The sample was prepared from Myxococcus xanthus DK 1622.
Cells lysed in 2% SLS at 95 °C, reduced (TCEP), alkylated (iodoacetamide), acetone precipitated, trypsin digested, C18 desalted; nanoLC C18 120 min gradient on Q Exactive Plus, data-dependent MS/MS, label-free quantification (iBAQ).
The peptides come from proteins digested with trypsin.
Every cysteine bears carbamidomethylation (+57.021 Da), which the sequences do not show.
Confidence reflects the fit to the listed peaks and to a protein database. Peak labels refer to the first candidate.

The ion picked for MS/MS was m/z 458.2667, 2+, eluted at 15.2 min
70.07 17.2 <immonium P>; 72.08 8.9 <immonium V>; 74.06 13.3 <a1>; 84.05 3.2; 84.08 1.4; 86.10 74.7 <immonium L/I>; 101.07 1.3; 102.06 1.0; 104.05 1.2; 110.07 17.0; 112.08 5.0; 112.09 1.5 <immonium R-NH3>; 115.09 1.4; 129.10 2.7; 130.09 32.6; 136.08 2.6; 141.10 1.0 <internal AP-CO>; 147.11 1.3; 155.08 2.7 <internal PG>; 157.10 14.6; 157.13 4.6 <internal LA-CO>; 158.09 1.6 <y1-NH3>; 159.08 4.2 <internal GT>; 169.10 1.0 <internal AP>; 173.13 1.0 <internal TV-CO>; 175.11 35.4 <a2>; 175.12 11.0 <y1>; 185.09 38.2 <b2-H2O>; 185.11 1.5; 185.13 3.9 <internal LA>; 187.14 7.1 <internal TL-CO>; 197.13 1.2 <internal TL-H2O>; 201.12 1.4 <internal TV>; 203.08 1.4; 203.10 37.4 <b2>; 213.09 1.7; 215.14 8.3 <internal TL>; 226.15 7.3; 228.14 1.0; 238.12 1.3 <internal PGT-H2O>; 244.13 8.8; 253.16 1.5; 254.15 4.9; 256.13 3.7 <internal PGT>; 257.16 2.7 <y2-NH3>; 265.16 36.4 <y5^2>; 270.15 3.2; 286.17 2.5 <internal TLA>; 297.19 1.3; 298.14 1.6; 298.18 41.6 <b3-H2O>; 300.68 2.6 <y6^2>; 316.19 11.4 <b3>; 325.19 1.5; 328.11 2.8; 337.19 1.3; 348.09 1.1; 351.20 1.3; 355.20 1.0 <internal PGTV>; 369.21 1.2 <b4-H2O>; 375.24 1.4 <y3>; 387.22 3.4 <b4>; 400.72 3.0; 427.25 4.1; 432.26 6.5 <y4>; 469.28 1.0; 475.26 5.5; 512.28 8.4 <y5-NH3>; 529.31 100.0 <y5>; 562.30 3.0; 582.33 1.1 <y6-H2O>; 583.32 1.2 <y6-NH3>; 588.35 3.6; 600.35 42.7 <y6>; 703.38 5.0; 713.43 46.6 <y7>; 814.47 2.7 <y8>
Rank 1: TTLAPGTVR
Estimated probability: 99%
Elemental formula: C39H70N12O13; Theoretical neutral mass: 914.5185 Da; Precursor error: +0.3 ppm; Share of listed intensity explained: 80%; Bonds covered: 7 of 8; From protein: N-acetylmuramoyl-L-alanine amidase (MXAN_2814, Q1D8J2); Residues: 496-504; Measured neutral mass: 914.519 Da
Likely also present: DPDLSNVR [z=2] - 213.09: b2; 328.11: b3; 475.26: y4; 588.35: y5; 703.38: y6